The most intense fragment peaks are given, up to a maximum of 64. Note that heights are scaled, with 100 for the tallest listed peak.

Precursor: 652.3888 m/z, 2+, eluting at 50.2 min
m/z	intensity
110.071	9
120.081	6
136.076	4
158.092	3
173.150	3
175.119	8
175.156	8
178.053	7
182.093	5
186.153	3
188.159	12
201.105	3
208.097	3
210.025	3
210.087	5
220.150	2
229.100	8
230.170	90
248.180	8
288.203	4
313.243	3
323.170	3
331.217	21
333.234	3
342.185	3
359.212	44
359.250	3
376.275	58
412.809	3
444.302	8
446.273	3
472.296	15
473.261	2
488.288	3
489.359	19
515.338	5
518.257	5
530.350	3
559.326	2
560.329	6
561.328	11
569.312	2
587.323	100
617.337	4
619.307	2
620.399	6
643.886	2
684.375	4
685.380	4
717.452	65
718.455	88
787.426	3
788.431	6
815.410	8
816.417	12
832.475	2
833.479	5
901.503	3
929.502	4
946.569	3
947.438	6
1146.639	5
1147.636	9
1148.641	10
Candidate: (tmt)-ELDPMIK(tmt) - 50%; alternatively (tmt)-ELDPMLK(tmt) - 50%
Mass alone cannot separate the I and L versions.
Neutral mass: 1302.763 Da
Fragment matches for the first candidate: b3 at 587.323, whole tag at 230.170, y4 at 717.452, y1 at 376.275, b1 at 359.212, a1 at 331.217, y2 at 489.359, b2 at 472.296, internal-PM at 229.100, b5 at 815.410, a2 at 444.302, y3 at 620.399, b4 at 684.375, y1-NH3 at 359.250, internal-PM-CO at 201.105, internal-PMI at 342.185, a5 at 787.426, a3 at 559.326, y5 at 832.475, b3-H2O at 569.312

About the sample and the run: Proteolytic enzyme: trypsin.